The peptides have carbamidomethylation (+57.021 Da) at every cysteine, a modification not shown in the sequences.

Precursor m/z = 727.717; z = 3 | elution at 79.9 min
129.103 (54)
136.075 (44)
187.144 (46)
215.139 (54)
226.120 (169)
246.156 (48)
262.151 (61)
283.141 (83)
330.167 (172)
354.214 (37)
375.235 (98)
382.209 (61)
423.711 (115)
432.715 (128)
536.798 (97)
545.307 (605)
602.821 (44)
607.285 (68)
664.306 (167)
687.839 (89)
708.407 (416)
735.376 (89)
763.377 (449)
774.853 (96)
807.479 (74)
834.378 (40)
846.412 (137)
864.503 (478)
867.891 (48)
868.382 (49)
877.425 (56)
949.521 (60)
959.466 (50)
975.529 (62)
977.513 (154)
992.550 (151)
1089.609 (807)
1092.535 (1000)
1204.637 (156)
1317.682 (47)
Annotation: 262.151 y2 +SR, 375.235 y3 +I, 708.407 y6 +YGI, 807.479 y7 +V, 864.503 y8 +G, 992.550 y9 +Q, 1089.609 y10 +P, 545.307 y10(2+), 1204.637 y11 +D, 602.821 y11(2+), 607.285 b5, 664.306 b6 +G, 763.377 b7 +V, 432.715 b8(2+) +T, 977.513 b9 +L, 1092.535 b10 +D, 687.839 b13(2+) +PQG, 975.529 y9-NH3, 536.798 y10-NH3(2+), 846.412 b8-H2O, 423.711 b8-H2O(2+), 735.376 a7, 187.144 TL-CO internal, 215.139 TL internal, 226.120 PQ internal, 283.141 PQG internal, 330.167 TLD internal, 382.209 PQGV internal, 136.075 imm Y
Ranked matches:
  RESYAGVTLDPQGVYGIISR | 0.99
Modifications: none; Formula: C96H153N27O31; Monoisotopic mass: 2180.1226 Da; Matched intensity: 91%; Bond coverage: 12 of 19; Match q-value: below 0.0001; Neutral mass: 2180.129 Da; Order not shown by the fragments: R1-A5, Y15-I17, S19-R20

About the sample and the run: The digest was prepared with trypsin. Mass spectrometer Orbitrap Fusion Lumos, fragmentation HCD.